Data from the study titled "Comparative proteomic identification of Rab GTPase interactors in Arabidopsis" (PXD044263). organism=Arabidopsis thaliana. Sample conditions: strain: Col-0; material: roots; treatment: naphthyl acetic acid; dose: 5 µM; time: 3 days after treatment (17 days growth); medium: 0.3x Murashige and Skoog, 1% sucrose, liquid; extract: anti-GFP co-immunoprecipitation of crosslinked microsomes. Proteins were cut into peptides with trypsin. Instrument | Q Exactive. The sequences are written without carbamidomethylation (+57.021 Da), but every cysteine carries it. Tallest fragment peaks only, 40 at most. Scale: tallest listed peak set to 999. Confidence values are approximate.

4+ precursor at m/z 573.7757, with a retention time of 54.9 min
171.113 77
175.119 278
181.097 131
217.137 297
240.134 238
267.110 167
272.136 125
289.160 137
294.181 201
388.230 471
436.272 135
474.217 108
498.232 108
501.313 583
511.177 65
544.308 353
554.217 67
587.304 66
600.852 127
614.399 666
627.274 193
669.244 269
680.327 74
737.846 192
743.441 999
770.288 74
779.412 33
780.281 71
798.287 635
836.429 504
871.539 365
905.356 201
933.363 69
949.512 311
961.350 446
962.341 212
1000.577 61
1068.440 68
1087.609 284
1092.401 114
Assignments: y1 175.119 | internal EH 267.110 | y2-NH3 272.136 | y2 289.160 | y3 388.230 | y7^2 436.272 | internal SEKE 474.217 | y4 501.313 | internal EHED 511.177 | y9^2 544.308 | b5 554.217 | y10^2 600.852 | y5 614.399 | b6 669.244 | y6 743.441 | b7-H2O 780.281 | b7 798.287 | y7 871.539 | a8 933.363 | b8 961.350 | y8 1000.577 | y9 1087.609 | b9 1092.401
Call: GTEHEDEYMISEKELLVNR (near certain, 99%)
Calculated monoisotopic mass: 2291.0740 Da
Matched intensity: 69%
Backbone bonds with an ion: 14 of 18
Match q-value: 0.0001
Protein match: Trafficking protein particle complex subunit (TRAPPC5, Q9FGU1)
Organism: Arabidopsis thaliana
Precursor neutral mass: 2291.074 Da